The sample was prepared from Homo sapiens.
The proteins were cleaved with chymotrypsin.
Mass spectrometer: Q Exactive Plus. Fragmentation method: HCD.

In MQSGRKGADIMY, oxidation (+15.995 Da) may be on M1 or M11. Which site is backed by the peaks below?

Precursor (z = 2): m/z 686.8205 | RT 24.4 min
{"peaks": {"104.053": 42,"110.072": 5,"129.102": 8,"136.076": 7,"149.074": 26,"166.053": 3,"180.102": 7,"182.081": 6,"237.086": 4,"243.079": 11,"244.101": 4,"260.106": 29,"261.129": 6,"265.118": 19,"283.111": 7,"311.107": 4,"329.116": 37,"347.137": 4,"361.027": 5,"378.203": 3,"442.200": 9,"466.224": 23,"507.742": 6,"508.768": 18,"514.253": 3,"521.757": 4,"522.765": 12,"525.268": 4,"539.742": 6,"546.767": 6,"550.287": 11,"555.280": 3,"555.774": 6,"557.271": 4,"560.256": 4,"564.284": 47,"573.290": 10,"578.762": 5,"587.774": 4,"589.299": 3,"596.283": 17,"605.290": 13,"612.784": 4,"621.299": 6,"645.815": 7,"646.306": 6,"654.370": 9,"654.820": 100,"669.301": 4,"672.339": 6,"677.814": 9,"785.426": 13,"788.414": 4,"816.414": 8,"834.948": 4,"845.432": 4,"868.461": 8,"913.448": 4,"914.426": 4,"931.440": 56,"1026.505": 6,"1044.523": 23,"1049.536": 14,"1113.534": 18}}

b(2) at 260.106, y(2) at 329.116 and b(9) at 931.440: consistent with M11, not with M1. The answer is M11, corresponding to MQSGRKGADIM[Oxidation]Y.

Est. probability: 99%
Labelled peaks:
ion	m/z
immonium M	104.053
immonium Y	136.076
y(1)	182.081
b(2)-NH3	243.079
b(2)	260.106
IM[Oxidation] internal	261.129
y(2)-CH4SO	265.118
y(2)-H2O	311.107
y(2)	329.116
b(3)	347.137
y(3)-CH4SO	378.203
y(3)	442.200
b(9) 2+	466.224
b(10)-NH3 2+	514.253
b(10) 2+	522.765
y(10)-CH4SO 2+	525.268
y(10) 2+	557.271
b(5)	560.256
b(11)-NH3 2+	587.774
y(11)-CH4SO 2+	589.299
b(11) 2+	596.283
y(11)-NH3 2+	612.784
y(11) 2+	621.299
precursor-CH4SO 2+	654.820
precursor-H2O 2+	677.814
a(8)	788.414
b(8)	816.414
b(9)	931.440
y(9)	1026.505
b(10)	1044.523
y(10)-CH4SO	1049.536
y(10)	1113.534